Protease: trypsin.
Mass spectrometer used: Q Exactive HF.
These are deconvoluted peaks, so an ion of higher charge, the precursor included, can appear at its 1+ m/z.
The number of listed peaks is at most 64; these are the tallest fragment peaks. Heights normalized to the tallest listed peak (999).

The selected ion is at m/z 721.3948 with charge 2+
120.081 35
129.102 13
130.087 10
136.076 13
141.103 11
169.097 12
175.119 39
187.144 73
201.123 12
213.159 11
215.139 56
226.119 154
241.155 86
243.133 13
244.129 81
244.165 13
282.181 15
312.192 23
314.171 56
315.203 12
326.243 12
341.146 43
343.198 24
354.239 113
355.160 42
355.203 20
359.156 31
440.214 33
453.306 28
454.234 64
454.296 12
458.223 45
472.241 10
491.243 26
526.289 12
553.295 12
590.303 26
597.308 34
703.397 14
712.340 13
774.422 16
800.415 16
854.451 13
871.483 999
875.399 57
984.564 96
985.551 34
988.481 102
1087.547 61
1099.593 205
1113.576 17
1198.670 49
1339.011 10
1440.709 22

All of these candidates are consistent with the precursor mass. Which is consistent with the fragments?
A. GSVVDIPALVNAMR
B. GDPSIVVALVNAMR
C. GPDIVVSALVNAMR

Candidate A.

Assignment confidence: 99%
Fragment annotation: y8 at 871.483, y10 at 1099.593, b3-H2O at 226.119, y9 at 984.564, b3 at 244.129, int. VVD at 314.171, y11 at 1198.670, b5 at 458.223, y1 at 175.119, b5-H2O at 440.214, y5 at 590.303, y4 at 491.243, b4 at 343.198, y7 at 774.422, int. IPA at 282.181, y6 at 703.397, y8-NH3 at 854.451, a4 at 315.203, int. PA at 169.097, b6-H2O at 553.295, int. PA-CO at 141.103, int. LV at 213.159